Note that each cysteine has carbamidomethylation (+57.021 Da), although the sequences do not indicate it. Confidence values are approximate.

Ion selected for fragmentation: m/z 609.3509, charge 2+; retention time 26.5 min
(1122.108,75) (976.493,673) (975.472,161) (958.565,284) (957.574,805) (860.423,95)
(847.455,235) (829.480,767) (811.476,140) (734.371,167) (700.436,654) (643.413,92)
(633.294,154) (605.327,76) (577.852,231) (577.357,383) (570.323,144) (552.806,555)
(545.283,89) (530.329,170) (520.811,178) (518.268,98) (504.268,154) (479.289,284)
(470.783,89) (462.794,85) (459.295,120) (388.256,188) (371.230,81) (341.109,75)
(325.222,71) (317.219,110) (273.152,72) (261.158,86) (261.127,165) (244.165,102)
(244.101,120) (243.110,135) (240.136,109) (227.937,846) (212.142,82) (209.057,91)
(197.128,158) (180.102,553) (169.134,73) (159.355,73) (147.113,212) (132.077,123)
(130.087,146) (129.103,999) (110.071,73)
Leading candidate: LM(ox)KEGLAAAGLK
Chance of being right: 99%
Mods: oxidation on M2
Monoisotopic mass: 1216.6849 Da
Mass error: +1.9 ppm
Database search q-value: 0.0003
Source protein: Betaine--homocysteine S-methyltransferase 1 (BHMT, A0A0N8EUD2)
Residues: 338-349
Organism: Heterocephalus glaber
Precursor neutral mass: 1216.687 Da
Stretches of unproven order: G10-L11
Peak assignments: 147.113 -> y1 | 317.219 -> y3 | 388.256 -> y4 | 459.295 -> y5 | 530.329 -> y6 | 643.413 -> y7 | 700.436 -> y8 | 829.480 -> y9 | 957.574 -> y10 | 479.289 -> y10^2 | 552.806 -> y11^2 | 261.127 -> b2 | 518.268 -> b4 | 129.103 -> y1-H2O | 130.087 -> y1-NH3 | 371.230 -> y4-NH3 | 811.476 -> y9-H2O | 470.783 -> y10-NH3^2 | 520.811 -> y11-CH4SO^2 | 197.128 -> b2-CH4SO | 325.222 -> b3-CH4SO

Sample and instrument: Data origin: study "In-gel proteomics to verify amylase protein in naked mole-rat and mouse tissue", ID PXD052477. The study's record names Mus musculus and Heterocephalus glaber. Conditions of this sample: extract: in-gel tryptic digest. Digestion: trypsin. The instrument in this experiment was Orbitrap Exploris 480; ions were fragmented by HCD.